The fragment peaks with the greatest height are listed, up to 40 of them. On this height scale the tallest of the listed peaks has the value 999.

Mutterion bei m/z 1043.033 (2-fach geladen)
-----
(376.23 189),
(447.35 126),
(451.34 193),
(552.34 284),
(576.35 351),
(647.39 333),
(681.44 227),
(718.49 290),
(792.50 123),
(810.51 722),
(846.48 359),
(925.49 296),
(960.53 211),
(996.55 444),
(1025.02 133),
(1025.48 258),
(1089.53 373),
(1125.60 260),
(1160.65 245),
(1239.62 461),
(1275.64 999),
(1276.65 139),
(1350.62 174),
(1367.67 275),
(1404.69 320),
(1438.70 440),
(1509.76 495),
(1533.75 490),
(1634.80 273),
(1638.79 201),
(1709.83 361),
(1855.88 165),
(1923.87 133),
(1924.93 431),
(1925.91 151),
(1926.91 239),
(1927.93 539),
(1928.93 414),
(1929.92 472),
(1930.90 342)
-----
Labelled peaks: {"b1+": 376.23, "b2+": 447.35, "y1+": 451.34, "y2+": 552.34, "b3+": 576.35, "b4+": 647.39, "y3+": 681.44, "b5+": 718.49, "y4-H2O+": 792.50, "y4+": 810.51, "b6+": 846.48, "y5+": 925.49, "b7+": 960.53, "y6+": 996.55, "b8+": 1089.53, "y7+": 1125.60, "b9+": 1160.65, "y8+": 1239.62, "b10+": 1275.64, "b10+ iso1": 1276.65, "y9-NH3+": 1350.62, "y9+": 1367.67, "b11+": 1404.69, "y10+": 1438.70, "y11+": 1509.76, "b12+": 1533.75, "b13+": 1634.80, "y12+": 1638.79, "y13+": 1709.83}
ID: [TMTpro]-AAEAAQNEADEETK[TMTpro] (0.99)
PTMs: a TMTpro tag on the N-terminus and a TMTpro tag on K14
Calculated monoisotopic mass: 2084.0519 Da
Intensity explained: 75%
Cleavages seen: 13 of 13
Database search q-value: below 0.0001
Protein: Serine--tRNA ligase (serS, A0A291QC04)
Order taken from the database: none

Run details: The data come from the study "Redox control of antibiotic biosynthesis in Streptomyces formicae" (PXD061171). The sample material stems from Streptomyces formicae. Sample details: material: whole-cell biomass; medium: SFM agar; time: 5 days growth. Cleavage enzyme: trypsin. Instrument: Orbitrap Eclipse; fragmentation: CID. Fragment masses are of low resolution, good to about 0.5 m/z.